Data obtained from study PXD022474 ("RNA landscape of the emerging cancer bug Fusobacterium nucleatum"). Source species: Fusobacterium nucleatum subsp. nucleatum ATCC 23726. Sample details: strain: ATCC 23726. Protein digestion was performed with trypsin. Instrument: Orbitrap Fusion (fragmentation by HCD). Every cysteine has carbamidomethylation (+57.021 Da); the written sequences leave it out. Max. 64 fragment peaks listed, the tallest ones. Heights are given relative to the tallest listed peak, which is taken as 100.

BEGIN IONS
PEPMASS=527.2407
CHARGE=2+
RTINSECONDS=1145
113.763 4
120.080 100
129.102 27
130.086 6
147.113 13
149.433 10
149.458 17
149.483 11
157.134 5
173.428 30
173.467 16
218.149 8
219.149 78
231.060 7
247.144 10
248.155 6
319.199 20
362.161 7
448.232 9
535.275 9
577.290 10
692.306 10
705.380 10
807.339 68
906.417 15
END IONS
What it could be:
* FVDDEQ[Deamidated]TAK - 0.98
Mods: deamidation on Q6 | Chemical formula: C45H68N10O19 | Calculated monoisotopic mass: 1052.4662 Da | Matched intensity: 75% | Bonds covered: 8 of 8 | Measured neutral mass: 1052.467 Da
Fragment assignments: 120.080 -> imm F | 219.149 -> a2 | 807.339 -> y7 | 129.102 -> y1-H2O | 319.199 -> y3 | 906.417 -> y8 | 147.113 -> y1 | 692.306 -> y6 | 247.144 -> b2 | 577.290 -> y5 | 448.232 -> y4 | 218.149 -> y2 | 231.060 -> internal DD | 130.086 -> y1-NH3